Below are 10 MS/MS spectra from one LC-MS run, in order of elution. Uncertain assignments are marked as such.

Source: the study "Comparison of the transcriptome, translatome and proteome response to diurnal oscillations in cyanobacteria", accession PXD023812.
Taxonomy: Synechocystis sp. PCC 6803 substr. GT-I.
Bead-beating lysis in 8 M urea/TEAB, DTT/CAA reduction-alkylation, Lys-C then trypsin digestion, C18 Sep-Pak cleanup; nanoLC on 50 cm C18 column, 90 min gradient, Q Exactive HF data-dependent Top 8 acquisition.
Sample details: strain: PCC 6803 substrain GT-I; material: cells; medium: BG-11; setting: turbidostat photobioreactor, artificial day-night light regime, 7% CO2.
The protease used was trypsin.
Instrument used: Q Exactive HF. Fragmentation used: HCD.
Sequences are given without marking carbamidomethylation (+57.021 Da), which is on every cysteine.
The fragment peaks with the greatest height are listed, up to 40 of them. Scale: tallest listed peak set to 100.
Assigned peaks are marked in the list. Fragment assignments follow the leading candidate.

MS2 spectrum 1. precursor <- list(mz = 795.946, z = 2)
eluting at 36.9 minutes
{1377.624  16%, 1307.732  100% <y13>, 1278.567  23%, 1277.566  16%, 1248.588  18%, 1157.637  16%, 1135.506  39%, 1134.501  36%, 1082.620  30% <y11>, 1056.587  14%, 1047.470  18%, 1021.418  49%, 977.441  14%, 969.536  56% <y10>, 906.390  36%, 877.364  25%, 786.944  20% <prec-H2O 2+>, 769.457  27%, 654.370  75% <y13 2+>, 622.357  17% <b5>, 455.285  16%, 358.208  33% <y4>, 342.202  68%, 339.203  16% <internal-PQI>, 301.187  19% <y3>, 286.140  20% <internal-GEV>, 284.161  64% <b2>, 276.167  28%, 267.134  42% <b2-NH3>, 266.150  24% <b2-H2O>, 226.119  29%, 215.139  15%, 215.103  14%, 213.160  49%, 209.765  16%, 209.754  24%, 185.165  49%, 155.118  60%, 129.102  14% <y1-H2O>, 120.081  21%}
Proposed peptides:
  (+26)-EKPQIGEVVQVGPGK (confidence 0.30)
  other (confidence 0.70)
Observed mass: 1589.877 Da

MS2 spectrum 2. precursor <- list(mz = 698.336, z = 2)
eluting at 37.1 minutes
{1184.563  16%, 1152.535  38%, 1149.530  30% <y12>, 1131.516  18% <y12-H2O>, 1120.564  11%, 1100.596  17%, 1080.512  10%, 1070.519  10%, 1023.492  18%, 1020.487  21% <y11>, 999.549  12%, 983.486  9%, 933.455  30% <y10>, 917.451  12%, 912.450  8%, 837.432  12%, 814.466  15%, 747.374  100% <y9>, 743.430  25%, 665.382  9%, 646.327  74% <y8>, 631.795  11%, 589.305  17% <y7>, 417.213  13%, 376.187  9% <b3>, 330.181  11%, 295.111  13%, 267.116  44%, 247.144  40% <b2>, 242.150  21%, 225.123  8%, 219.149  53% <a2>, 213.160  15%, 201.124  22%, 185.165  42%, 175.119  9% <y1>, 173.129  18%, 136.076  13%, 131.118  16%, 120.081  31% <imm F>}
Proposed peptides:
  VFT(fo)SWTGGGAAASR (confidence 0.90)
Modified residues: formylation on T3
From protein: Protease 1 (P15636)
Taxon: Achromobacter lyticus
Observed mass: 1394.657 Da
Order not shown by the fragments: V1-F2, G8-S13

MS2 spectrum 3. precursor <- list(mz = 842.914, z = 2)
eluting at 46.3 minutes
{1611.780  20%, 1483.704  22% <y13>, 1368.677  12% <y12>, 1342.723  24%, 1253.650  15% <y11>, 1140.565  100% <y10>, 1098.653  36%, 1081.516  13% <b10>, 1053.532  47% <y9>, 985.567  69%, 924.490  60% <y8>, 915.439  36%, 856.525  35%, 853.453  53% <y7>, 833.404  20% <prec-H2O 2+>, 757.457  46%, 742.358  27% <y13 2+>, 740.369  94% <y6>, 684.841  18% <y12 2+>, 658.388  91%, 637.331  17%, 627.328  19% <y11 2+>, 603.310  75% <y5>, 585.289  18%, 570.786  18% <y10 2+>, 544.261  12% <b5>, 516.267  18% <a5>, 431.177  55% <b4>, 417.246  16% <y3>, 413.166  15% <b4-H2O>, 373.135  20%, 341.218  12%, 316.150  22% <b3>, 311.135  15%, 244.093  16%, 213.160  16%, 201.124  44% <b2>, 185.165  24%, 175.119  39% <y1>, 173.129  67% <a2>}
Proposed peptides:
  SLDDLSEALHGEIER via the M+1 peak (confidence 0.99)
Modified residues: none
From protein: Protease (pqqE, P74305)
Taxon: Synechocystis sp.
Observed mass: 1683.813 Da (M+1 peak)
Order not shown by the fragments: S1-L2, G11-E12, I13-E14

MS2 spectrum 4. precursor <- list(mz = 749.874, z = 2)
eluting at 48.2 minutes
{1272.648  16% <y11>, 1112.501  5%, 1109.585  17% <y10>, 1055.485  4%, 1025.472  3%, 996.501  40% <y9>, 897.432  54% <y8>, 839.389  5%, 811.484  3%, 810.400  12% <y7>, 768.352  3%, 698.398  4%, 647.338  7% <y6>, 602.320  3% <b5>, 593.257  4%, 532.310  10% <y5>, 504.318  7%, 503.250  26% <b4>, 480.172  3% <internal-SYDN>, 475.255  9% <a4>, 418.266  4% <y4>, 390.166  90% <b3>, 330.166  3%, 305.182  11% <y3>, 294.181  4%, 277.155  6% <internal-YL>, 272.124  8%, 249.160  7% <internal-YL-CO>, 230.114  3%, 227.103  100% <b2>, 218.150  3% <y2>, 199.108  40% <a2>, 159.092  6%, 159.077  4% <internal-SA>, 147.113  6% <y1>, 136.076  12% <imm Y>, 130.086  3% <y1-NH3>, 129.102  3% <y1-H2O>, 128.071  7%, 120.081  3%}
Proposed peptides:
  (+26)-AEYLVSYDNLSAK (confidence 0.85)
  other (confidence 0.15)
Modified residues: an acetaldehyde adduct on the N-terminus
From protein: Phycobilisome 32.1 kDa linker polypeptide, phycocyanin-associated, rod 2 (cpcC2, P73204)
Taxon: Synechocystis sp.
Observed mass: 1497.733 Da
Order not shown by the fragments: A1-E2

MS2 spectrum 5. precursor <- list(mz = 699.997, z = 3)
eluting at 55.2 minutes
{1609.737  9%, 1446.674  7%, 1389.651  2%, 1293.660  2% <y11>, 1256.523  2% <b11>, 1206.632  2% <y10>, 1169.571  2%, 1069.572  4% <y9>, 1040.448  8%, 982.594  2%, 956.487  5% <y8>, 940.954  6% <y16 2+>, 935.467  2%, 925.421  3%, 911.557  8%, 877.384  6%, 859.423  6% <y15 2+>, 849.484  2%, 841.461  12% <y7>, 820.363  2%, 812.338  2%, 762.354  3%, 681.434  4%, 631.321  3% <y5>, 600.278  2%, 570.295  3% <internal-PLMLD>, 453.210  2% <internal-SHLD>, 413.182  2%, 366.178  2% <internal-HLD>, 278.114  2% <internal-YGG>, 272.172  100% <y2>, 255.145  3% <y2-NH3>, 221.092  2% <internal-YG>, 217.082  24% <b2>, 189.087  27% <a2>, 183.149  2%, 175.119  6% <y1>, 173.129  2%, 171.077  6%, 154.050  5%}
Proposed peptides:
  SEYGGYFSHLDPLMLDPR via the M+1 peak (confidence 0.99)
Modified residues: none
From protein: Slr1855 protein (slr1855, P73606)
Taxon: Synechocystis sp.
Observed mass: 2096.969 Da (M+1 peak)
Order not shown by the fragments: S1-E2, G4-F7, P12-L13, M14-D16

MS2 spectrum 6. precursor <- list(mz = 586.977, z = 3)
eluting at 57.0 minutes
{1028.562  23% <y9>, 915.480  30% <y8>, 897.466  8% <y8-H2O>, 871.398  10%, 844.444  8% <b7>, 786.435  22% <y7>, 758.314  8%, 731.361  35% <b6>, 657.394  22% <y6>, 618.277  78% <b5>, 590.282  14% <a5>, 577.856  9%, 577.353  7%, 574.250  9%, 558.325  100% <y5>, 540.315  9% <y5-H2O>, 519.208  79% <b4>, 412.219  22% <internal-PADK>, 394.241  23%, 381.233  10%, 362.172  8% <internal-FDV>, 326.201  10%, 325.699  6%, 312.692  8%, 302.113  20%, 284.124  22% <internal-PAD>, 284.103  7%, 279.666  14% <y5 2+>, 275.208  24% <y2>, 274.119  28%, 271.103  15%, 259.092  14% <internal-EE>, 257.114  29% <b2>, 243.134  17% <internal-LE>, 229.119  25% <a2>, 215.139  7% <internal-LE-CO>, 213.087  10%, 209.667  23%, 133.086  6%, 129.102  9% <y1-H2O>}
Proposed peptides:
  (+26)-TEFDVILEEVPADKK (confidence 0.90)
Modified residues: an acetaldehyde adduct on the N-terminus
From protein: Large ribosomal subunit protein bL12 (rplL, P23349)
Taxon: Synechocystis sp.
Observed mass: 1757.909 Da
Order not shown by the fragments: T1-E2, F3-D4, P11-D13

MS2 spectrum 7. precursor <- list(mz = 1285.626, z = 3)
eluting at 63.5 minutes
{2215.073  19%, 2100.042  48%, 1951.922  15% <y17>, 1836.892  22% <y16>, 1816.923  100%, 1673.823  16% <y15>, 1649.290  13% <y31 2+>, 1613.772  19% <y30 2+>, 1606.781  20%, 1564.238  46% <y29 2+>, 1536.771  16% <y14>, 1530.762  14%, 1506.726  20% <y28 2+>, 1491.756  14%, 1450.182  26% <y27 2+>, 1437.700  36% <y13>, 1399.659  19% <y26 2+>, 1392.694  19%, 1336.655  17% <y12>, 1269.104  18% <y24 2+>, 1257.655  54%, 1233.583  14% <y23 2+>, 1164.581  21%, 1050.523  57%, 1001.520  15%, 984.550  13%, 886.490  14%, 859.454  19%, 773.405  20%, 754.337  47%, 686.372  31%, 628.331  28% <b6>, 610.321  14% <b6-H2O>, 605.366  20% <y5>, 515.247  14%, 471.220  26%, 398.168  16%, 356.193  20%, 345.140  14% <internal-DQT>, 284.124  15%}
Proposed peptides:
  LVDQTAVDLTNFATGADAVDYHVTGANWSTDFTLPK via the M+1 peak (confidence 0.90)
Modified residues: none
From protein: Proline--tRNA ligase (proS, P73942)
Taxon: Synechocystis sp.
Observed mass: 3853.856 Da (M+1 peak)
Order not shown by the fragments: L1-T5, N11-F12, T14-V19, G25-D31, F32-K36

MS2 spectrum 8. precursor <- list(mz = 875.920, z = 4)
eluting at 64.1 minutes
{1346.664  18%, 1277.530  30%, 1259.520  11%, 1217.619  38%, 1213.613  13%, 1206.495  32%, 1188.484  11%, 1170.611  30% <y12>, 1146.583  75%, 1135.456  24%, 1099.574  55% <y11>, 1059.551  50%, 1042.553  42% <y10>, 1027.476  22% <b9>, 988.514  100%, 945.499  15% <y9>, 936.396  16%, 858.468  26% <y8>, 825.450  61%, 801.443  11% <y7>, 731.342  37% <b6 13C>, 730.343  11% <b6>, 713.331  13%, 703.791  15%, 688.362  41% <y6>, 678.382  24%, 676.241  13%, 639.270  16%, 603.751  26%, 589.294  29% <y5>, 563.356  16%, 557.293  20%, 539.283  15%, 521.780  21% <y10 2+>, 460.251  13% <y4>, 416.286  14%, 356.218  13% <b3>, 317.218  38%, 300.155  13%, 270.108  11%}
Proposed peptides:
  IIEVDCPEAFSTFLQYCQQAGPSGLVERPTS via the M+1 peak (confidence 0.90)
Modified residues: only the fixed ones
From protein: Slr0398 protein (slr0398, P74428)
Taxon: Synechocystis sp.
Observed mass: 3499.651 Da (M+1 peak)
Order not shown by the fragments: I1-E3, V4-C6, P7-A9, F10-Q19, R28-S31

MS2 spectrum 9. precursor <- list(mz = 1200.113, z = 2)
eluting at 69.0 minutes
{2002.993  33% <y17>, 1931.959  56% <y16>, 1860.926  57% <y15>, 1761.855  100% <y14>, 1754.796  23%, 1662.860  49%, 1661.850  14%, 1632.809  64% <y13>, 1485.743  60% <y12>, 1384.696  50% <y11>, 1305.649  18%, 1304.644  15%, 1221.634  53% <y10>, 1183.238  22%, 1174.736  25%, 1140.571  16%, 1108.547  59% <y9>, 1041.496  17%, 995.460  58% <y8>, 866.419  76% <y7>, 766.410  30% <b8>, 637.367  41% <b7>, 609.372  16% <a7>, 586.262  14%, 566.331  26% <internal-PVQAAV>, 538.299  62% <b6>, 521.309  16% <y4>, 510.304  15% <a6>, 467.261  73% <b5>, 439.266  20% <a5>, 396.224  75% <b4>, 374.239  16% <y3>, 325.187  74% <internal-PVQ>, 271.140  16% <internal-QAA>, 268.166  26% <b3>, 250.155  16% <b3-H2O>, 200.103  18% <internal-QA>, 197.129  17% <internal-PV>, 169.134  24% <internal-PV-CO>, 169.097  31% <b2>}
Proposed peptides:
  APVQAAVEFTYLLEGCQFNLK via the M+1 peak (confidence 0.99)
Modified residues: only the fixed ones
From protein: Slr0552 protein (slr0552, Q55514)
Taxon: Synechocystis sp.
Observed mass: 2398.211 Da (M+1 peak)
Order not shown by the fragments: A1-P2, G15-Q17, N19-K21

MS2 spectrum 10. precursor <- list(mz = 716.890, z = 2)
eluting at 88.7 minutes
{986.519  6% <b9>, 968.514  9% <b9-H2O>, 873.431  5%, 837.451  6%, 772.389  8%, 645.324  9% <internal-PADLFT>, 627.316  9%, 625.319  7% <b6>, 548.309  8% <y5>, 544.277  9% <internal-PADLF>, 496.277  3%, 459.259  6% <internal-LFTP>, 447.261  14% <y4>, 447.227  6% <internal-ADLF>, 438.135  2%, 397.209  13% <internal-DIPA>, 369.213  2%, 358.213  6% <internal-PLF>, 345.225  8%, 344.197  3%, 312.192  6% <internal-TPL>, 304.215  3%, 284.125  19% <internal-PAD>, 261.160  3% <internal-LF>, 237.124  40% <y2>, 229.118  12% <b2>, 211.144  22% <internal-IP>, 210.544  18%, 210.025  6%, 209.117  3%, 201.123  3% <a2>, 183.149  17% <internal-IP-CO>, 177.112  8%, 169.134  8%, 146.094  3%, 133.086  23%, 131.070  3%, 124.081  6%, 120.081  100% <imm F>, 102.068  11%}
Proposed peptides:
  LDIPADLFTPLFA (confidence 0.90)
Modified residues: none
From protein: Citrate synthase (gltA, Q59977)
Taxon: Synechocystis sp.
Observed mass: 1431.765 Da
Order not shown by the fragments: L1-D2, I3-D6, L7-F8, P10-L11, F12-A13